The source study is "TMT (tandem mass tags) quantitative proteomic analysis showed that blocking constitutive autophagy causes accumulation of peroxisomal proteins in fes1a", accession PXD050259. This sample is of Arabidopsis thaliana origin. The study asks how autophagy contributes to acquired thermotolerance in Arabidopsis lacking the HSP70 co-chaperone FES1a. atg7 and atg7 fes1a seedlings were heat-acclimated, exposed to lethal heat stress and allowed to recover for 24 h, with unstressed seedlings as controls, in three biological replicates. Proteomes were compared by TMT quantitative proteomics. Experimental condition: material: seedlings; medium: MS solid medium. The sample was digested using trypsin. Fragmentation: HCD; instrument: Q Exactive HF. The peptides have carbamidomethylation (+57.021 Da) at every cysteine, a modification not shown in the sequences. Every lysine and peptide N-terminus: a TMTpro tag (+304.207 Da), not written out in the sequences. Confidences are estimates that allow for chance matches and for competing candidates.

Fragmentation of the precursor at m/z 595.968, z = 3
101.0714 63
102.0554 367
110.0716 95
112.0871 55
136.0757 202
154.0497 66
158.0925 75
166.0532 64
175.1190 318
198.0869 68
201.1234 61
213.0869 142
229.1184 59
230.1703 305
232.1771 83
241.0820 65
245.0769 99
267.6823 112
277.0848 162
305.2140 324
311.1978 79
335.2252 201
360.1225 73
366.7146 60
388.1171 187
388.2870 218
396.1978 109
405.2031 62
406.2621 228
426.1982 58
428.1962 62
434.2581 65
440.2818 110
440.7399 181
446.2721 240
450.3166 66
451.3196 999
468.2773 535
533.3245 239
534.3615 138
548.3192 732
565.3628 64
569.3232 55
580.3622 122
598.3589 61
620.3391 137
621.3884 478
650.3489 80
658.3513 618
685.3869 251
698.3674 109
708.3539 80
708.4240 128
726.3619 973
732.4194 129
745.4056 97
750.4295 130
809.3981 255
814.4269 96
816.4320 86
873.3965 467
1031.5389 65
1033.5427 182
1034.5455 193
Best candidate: YEEM(ox)VESM(ox)K, 0.99
Modified residues: oxidation on M4 and oxidation on M8; Chemical formula: C64[13C]14H126N12[15N]4O26S2; Monoisotopic mass: 1784.8822 Da; Explained intensity: 45%; Backbone bonds with an ion: 7 of 8; Measured neutral mass: 1784.882 Da; Stretches of unproven order: none
Matched peaks:
ion	m/z
imm(E)	102.0554
imm(Y)	136.0757
cleaved tag	305.2140
a1	440.2818
y1	451.3196
b1	468.2773
a2	569.3232
y2	598.3589
y3-64	621.3884
y3	685.3869
a3	698.3674
b3-18	708.3539
b3	726.3619
y4-64	750.4295
b4-64	809.3981
y4	814.4269
b4	873.3965